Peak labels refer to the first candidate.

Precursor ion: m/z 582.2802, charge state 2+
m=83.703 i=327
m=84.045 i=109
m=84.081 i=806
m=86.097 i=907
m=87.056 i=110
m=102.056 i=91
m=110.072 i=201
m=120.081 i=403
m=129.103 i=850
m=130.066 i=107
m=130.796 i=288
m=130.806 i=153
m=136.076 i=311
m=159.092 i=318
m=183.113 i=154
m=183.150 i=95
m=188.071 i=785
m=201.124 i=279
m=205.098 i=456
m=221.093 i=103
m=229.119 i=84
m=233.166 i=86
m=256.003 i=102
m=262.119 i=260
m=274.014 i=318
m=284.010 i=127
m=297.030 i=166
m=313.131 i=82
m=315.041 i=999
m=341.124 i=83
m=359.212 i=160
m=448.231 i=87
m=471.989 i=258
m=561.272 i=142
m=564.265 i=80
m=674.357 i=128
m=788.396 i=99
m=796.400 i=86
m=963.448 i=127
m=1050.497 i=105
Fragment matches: [(205.10, "y1"), (262.12, "y2"), (359.21, "b3"), (561.27, "b5"), (674.36, "b6"), (788.40, "b7"), (84.08, "imm. K-17"), (86.10, "imm. L/I"), (87.06, "imm. N"), (159.09, "imm. W")]
Matches:
* KMVSDINNGW (confidence 0.99)
Monoisotopic mass: 1162.5441 Da | Intensity explained: 32% | Backbone bonds with an ion: 6 of 9 | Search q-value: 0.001 | Species: Homo sapiens

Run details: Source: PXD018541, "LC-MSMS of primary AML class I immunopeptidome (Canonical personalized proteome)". Taxonomy: Homo sapiens. Conditions of this sample: material: leukemic blasts; clinical group: acute myeloid leukemia; extract: MHC class I peptides. There was no protease digestion in this experiment. Instrument used: Q Exactive HF.